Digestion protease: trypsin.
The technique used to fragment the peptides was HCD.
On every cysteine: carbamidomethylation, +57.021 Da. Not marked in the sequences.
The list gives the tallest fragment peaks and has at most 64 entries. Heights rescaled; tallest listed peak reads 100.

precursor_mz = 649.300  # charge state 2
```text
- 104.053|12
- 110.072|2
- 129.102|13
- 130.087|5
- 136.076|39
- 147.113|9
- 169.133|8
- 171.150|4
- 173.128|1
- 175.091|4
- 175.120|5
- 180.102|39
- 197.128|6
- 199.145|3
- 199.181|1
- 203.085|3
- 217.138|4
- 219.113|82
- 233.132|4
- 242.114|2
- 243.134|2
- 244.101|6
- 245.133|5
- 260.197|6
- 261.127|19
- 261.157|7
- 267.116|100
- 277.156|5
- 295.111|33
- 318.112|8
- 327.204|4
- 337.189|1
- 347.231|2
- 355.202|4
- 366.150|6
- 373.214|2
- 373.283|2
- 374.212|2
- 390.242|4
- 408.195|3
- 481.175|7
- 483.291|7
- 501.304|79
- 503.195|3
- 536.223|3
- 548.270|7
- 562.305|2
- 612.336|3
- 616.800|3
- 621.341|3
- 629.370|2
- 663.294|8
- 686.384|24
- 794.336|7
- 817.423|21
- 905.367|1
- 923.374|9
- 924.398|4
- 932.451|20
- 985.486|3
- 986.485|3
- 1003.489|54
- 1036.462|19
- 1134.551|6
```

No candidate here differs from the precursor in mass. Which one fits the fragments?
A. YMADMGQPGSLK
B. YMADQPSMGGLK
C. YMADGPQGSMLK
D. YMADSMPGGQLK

(A)
Matched b and y ions: 11 for A, 8 for B, 8 for C and 8 for D.

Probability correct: 99%
Peak labels:
- imm M, 104.05
- y1-H2O, 129.10
- y1-NH3, 130.09
- imm Y, 136.08
- y1, 147.11
- MA-CO internal, 175.09
- MA internal, 203.09
- PGS internal, 242.11
- y2, 260.20
- a2, 267.12
- b2, 295.11
- MAD internal, 318.11
- y3, 347.23
- b3, 366.15
- b4, 481.18
- y5-H2O, 483.29
- y5, 501.30
- y6-NH3, 612.34
- y7, 686.38
- y8, 817.42
- y9, 932.45
- y10-H2O, 985.49
- y10-H2O iso1, 986.49
- y10, 1003.49